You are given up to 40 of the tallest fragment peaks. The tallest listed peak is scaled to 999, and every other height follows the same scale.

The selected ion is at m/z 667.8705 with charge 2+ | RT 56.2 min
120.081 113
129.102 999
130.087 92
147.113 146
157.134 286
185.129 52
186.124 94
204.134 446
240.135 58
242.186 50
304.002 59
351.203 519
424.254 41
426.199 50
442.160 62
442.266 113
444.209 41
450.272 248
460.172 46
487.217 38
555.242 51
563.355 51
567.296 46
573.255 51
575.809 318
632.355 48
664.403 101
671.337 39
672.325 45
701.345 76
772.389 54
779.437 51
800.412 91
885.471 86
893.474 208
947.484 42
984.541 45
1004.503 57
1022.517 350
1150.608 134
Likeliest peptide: ALKENDTIVFGK
Reliability: confident
Other possibilities: none in contention
Formula: C60H99N15O19
Calculated mass: 1333.7242 Da
Error: +1.7 ppm
Share of listed intensity explained: 89%
Backbone bonds with an ion: 11 of 11
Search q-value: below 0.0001
Taxon: Helicobacter cinaedi
Measured neutral mass: 1333.726 Da
Order not shown by the fragments: none
Labelled peaks: [(120.08, "imm(F)"), (129.10, "y1-18"), (130.09, "y1-17"), (147.11, "y1"), (157.13, "a2"), (185.13, "b2"), (186.12, "y2-18"), (204.13, "y2"), (242.19, "int. LK"), (351.20, "y3"), (424.25, "b4-18"), (442.27, "b4"), (444.21, "int. NDTI"), (450.27, "y4"), (487.22, "int. KEND"), (563.36, "y5"), (567.30, "y10-17^2"), (575.81, "y10^2"), (632.36, "y11^2"), (664.40, "y6"), (671.34, "b6"), (772.39, "b7"), (779.44, "y7"), (885.47, "b8"), (893.47, "y8"), (984.54, "b9"), (1004.50, "y9-18"), (1022.52, "y9"), (1150.61, "y10")]

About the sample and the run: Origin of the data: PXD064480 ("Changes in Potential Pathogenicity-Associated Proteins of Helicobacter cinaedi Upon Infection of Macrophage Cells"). Species of origin: Helicobacter cinaedi CCUG 18818 = ATCC BAA-847. Sample conditions: strain: ATCC BAA-847. Peptides were produced with trypsin as the protease. Spectrometer: Q Exactive HF.